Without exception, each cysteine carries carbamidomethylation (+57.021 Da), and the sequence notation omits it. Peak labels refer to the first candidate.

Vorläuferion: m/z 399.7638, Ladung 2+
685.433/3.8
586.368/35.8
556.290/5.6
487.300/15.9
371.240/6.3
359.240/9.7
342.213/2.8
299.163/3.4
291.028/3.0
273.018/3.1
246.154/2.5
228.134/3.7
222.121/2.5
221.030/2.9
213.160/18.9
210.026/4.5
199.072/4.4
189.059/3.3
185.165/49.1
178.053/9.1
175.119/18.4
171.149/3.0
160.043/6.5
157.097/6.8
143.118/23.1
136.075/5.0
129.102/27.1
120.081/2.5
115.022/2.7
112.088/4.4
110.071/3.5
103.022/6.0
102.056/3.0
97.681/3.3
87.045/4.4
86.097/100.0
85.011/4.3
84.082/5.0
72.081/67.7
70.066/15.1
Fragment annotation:
y1: 175.12
y2: 246.15
y3: 359.24
y4: 487.30
y5: 586.37
y6: 685.43
b2: 213.16
y3-NH3: 342.21
a2: 185.17
internal VQ: 228.13
imm V: 72.08
imm L/I: 86.10
imm R-NH3: 112.09
ID: LVVQLAR (99%)
Modified residues: none | Monoisotopic mass: 797.5123 Da | Matched intensity: 66% | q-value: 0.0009

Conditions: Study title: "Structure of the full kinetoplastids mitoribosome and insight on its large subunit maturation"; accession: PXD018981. Species in the dataset: Leishmania tarentolae and Trypanosoma cruzi cruzi. Cryo-EM study of mitoribosomes purified from the kinetoplastid parasites Leishmania tarentolae and Trypanosoma cruzi. Proteomics of the purified mitoribosome samples identifies their protein composition. The two species are analysed separately, without a treatment comparison. The protein sample was treated with trypsin for digestion. Instrument | Q Exactive.